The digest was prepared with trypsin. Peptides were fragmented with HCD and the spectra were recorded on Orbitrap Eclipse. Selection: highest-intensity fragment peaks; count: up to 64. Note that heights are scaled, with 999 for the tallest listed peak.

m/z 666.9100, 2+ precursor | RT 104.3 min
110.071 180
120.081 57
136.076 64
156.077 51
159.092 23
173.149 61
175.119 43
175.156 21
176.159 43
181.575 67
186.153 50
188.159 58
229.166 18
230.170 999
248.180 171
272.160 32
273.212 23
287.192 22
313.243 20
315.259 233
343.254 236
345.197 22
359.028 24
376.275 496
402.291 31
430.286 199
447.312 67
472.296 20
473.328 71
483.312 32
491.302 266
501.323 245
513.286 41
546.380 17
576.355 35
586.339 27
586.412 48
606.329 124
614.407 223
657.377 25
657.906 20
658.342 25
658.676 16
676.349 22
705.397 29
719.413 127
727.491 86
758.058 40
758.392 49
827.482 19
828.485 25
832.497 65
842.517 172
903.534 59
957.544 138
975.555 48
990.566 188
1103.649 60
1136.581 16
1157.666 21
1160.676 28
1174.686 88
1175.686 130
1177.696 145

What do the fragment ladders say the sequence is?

For precursor m/z 666.9100 and charge 2+: neutral mass 1331.805 Da.

y ladder from the C-terminus, baseline water + proton = 19.018:
y1 376.275: +357.257 = K(+229.16)
y2 491.302: +115.027 = D
y3 606.329: +115.027 = D
y4 719.413: +113.084 = L/I
y5 832.497: +113.084 = L/I
y6 903.534: +71.037 = A
y7 990.566: +87.032 = S
The last y ion falls 342.25 short of MH+, which corresponds to L/I with the terminal +229.16

b series, read from the N-terminus, beginning at a proton (1.007):
b1 343.254: +342.247 = L/I with the terminal +229.16
b2 430.286: +87.032 = S
b3 501.323: +71.037 = A
b4 614.407: +113.084 = L/I
b5 727.491: +113.084 = L/I
b6 842.517: +115.026 = D
b7 957.544: +115.027 = D
Delta mass, final b ion to full peptide (MH+ minus water): 357.26 = K(+229.16)

(+229.16)-ISALLDDK(+229.16), calculated mass 1331.807 Da, is the peptide that was matched. The ladders do not distinguish L from I.

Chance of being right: 0.99
Fragment ions: 230.17 tag ion, 272.16 internal SAL, 315.26 a1, 343.25 b1, 376.28 y1, 402.29 a2, 430.29 b2, 473.33 a3, 483.31 b3-H2O, 491.30 y2, 501.32 b3, 586.41 a4, 606.33 y3, 614.41 b4, 657.91 prec-H2O 2+, 719.41 y4, 727.49 b5, 832.50 y5, 842.52 b6, 903.53 y6, 957.54 b7, 990.57 y7